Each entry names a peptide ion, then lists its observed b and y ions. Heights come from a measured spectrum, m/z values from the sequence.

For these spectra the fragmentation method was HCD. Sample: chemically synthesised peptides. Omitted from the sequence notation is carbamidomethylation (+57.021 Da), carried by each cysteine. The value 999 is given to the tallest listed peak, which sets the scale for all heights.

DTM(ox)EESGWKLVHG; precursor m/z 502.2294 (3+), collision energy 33
m=213.10 h=999 "y2"
m=217.08 h=845 "b2"
m=277.18 h=86 "y5 2+"
m=312.17 h=189 "y3"
m=364.12 h=52 "b3"
m=370.22 h=42 "y6 2+"
m=398.73 h=111 "y7 2+"
m=425.25 h=282 "y4"
m=442.24 h=480 "y8 2+"
m=506.76 h=242 "y9 2+"
m=553.35 h=239 "y5"
m=571.29 h=529 "y10 2+"
m=644.80 h=405 "y11 2+"
m=739.42 h=61 "y6"
m=796.45 h=122 "y7"
m=883.48 h=148 "y8"
m=1012.52 h=90 "y9"

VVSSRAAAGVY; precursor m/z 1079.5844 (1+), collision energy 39
m=182.08 h=135 "y1"
m=199.14 h=893 "b2"
m=281.15 h=76 "y2"
m=286.18 h=383 "b3"
m=338.17 h=29 "y3"
m=373.21 h=65 "b4"
m=409.21 h=14 "y4"
m=529.31 h=999 "b5"
m=551.28 h=21 "y6"
m=600.35 h=181 "b6"
m=671.38 h=141 "b7"
m=707.38 h=121 "y7"
m=742.42 h=84 "b8"
m=794.42 h=134 "y8"
m=799.44 h=250 "b9"
m=881.45 h=105 "y9"
m=898.51 h=179 "b10"
m=980.52 h=27 "y10"

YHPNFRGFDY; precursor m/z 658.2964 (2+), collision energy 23
m=182.08 h=107 "y1"
m=301.13 h=700 "b2"
m=329.15 h=21 "y5 2+"
m=330.15 h=48 "b5 2+"
m=398.18 h=59 "b3"
m=508.24 h=46 "y8 2+"
m=567.76 h=72 "b9 2+"
m=576.76 h=122 "y9 2+"
m=918.41 h=23 "y7"
m=1015.46 h=999 "y8"

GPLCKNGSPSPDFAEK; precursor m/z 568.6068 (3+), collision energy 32
m=147.11 h=360 "y1"
m=155.08 h=360 "b2"
m=268.17 h=100 "b3"
m=276.16 h=74 "y2"
m=347.19 h=97 "y3"
m=353.67 h=257 "y6 2+"
m=397.19 h=43 "y7 2+"
m=407.70 h=50 "b8 2+"
m=428.20 h=39 "b4"
m=445.72 h=318 "y8 2+"
m=456.22 h=53 "b9 2+"
m=494.26 h=223 "y4"
m=548.27 h=48 "b11 2+"
m=556.29 h=44 "b5"
m=609.29 h=104 "y5"
m=638.81 h=76 "y12 2+"
m=670.33 h=63 "b6"
m=706.34 h=999 "y6"
m=718.83 h=119 "y13 2+"
m=727.36 h=66 "b7"
m=775.37 h=80 "y14 2+"
m=779.35 h=56 "b15 2+"
m=793.37 h=326 "y7"
m=814.39 h=190 "b8"
m=890.43 h=558 "y8"
m=911.44 h=40 "b9"
m=998.47 h=48 "b10"

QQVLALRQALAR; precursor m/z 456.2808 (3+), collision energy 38
m=175.12 h=609 "y1"
m=246.16 h=77 "y2"
m=257.12 h=45 "b2"
m=356.19 h=27 "b3"
m=357.72 h=85 "y6 2+"
m=359.24 h=93 "y3"
m=414.26 h=286 "y7 2+"
m=430.28 h=178 "y4"
m=449.78 h=880 "y8 2+"
m=469.28 h=35 "b8 2+"
m=506.32 h=999 "y9 2+"
m=555.86 h=886 "y10 2+"
m=558.34 h=292 "y5"
m=561.34 h=9 "b10 2+"
m=619.89 h=129 "y11 2+"
m=653.40 h=122 "b6"

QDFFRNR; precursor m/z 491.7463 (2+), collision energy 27
m=175.12 h=93 "y1"
m=244.09 h=48 "b2"
m=289.16 h=65 "y2"
m=296.67 h=11 "y4 2+"
m=370.20 h=999 "y5 2+"
m=391.16 h=21 "b3"
m=404.69 h=10 "b6 2+"
m=427.72 h=37 "y6 2+"
m=445.26 h=9 "y3"
m=592.33 h=15 "y4"
m=694.33 h=20 "b5"
m=739.40 h=19 "y5"
m=808.37 h=51 "b6"
m=854.43 h=11 "y6"

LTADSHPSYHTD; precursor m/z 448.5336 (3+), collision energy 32
m=134.04 h=110 "y1"
m=215.14 h=219 "b2"
m=235.09 h=396 "y2"
m=372.15 h=271 "y3"
m=428.68 h=91 "y7 2+"
m=472.20 h=122 "y8 2+"
m=529.71 h=164 "y9 2+"
m=565.23 h=210 "y10 2+"
m=615.75 h=162 "y11 2+"
m=622.25 h=166 "y5"
m=719.30 h=999 "y6"

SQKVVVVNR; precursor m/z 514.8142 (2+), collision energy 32
m=175.12 h=999 "y1"
m=216.10 h=186 "b2"
m=289.16 h=79 "y2"
m=344.19 h=70 "b3"
m=388.23 h=65 "y3"
m=407.27 h=123 "y7 2+"
m=443.26 h=208 "b4"
m=487.30 h=204 "y4"
m=586.37 h=673 "y5"
m=685.44 h=580 "y6"
m=813.53 h=393 "y7"